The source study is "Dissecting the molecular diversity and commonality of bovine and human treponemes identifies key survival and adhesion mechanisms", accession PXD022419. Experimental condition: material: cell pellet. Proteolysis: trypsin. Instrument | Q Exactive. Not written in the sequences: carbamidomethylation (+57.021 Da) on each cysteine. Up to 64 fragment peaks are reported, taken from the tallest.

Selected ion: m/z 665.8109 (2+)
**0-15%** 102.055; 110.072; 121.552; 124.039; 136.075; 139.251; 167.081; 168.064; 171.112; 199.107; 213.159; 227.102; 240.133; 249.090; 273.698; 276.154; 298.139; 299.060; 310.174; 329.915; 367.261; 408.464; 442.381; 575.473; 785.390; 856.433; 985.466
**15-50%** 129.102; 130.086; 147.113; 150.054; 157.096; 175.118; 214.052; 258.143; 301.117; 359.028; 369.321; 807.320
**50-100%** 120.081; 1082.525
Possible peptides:
- TM(+15.99)PEAYYNLGR, probability 95%
Elemental formula: C58H87N15O19S | Backbone bonds with an ion: 5 of 10 | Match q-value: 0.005 | Protein: Tetratricopeptide repeat protein (HMPREF9195_01584, A0AA87NQ19) | Protein positions: 889-899 | Observed mass: 1329.607 Da | Residues whose order the peaks leave open: T1-M2, Y6-G10
Assigned peaks:
ion	m/z
immonium E	102.055
immonium Y	136.075
y1	175.118
b2	249.090
internal PEA	298.139
y6	785.390
y7	856.433
y8	985.466
y9	1082.525